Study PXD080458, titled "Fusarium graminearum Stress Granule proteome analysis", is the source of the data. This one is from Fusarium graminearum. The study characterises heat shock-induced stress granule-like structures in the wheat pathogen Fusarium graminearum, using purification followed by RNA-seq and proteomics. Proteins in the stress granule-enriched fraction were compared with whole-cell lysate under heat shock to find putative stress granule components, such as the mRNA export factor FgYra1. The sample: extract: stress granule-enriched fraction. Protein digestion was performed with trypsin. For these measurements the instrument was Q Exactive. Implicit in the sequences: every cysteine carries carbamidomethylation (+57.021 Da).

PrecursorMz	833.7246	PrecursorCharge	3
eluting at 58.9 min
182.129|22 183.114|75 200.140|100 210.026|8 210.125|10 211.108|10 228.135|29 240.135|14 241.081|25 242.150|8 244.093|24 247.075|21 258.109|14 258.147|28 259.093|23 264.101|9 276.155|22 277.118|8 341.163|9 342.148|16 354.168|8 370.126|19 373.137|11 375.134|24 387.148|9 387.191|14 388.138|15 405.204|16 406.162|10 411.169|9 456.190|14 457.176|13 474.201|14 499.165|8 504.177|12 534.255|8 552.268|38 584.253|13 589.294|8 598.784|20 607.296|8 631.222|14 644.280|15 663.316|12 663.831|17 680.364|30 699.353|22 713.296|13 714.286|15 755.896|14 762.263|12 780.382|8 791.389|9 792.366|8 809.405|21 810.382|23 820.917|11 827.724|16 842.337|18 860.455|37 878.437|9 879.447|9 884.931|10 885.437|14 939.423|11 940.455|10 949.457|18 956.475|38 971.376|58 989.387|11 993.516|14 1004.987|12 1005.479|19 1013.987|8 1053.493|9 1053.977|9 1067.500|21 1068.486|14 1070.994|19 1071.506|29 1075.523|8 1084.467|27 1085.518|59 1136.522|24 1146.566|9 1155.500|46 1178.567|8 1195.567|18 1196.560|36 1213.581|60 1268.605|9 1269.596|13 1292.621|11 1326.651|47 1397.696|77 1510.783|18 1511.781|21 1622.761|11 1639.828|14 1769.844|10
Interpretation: QVMDQEEEIALQEFEKFEEK
Est. probability: 99%
Modifications: none
Molecular formula: C109H167N25O40S
Calculated mass: 2498.1523 Da
Precursor mass error: -0.1 ppm
Explained intensity: 74%
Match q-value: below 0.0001
Source protein: Scaffold protein Nfu/NifU N-terminal domain-containing protein (FUG_LOCUS541973, A0A2H3HBT9)
Residues: 274-293
Measured neutral mass: 2498.152 Da
Order not shown by the fragments: Q1-V2, E19-K20
Peak labels:
* 276.155 = y(2)+
* 405.204 = y(3)+
* 552.268 = y(4)+
* 680.364 = y(5)+
* 809.405 = y(6)+
* 956.475 = y(7)+
* 1085.518 = y(8)+
* 1213.581 = y(9)+
* 607.296 = y(9)++
* 1326.651 = y(10)+
* 663.831 = y(10)++
* 1397.696 = y(11)+
* 699.353 = y(11)++
* 1510.783 = y(12)+
* 755.896 = y(12)++
* 1639.828 = y(13)+
* 884.931 = y(14)++
* 949.457 = y(15)++
* 1070.994 = y(17)++
* 1136.522 = y(18)++
* 228.135 = b(2)+
* 474.201 = b(4)+
* 989.387 = b(8)+
* 258.147 = y(2)-H2O+
* 387.191 = y(3)-H2O+
* 534.255 = y(4)-H2O+
* 791.389 = y(6)-H2O+
* 1067.500 = y(8)-H2O+
* 1068.486 = y(8)-NH3+
* 1195.567 = y(9)-H2O+
* 1196.560 = y(9)-NH3+
* 598.784 = y(9)-NH3++
* 940.455 = y(15)-H2O++
* 1004.987 = y(16)-NH3++
* 210.125 = b(2)-H2O+
* 211.108 = b(2)-NH3+
* 341.163 = b(3)-H2O+
* 342.148 = b(3)-NH3+
* 456.190 = b(4)-H2O+
* 457.176 = b(4)-NH3+
* 584.253 = b(5)-H2O+
* 713.296 = b(6)-H2O+
* 714.286 = b(6)-NH3+
* 842.337 = b(7)-H2O+
* 971.376 = b(8)-H2O+
* 1084.467 = b(9)-H2O+
* 1155.500 = b(10)-H2O+
* 200.140 = a(2)+
* 827.724 = prec-H2O+++
* 241.081 = internal EE-H2O
* 242.150 = internal LQ
* 244.093 = internal DQ
* 247.075 = internal MD
* 258.109 = internal QE
* 259.093 = internal EE
* 277.118 = internal EF
* 370.126 = internal EEE-H2O
* 373.137 = internal DQE
* 375.134 = internal MDQ
* 388.138 = internal EEE
* 406.162 = internal EFE
* 504.177 = internal MDQE
* 885.437 = y(14)++ isotope
* 1511.781 = y(12)+ isotope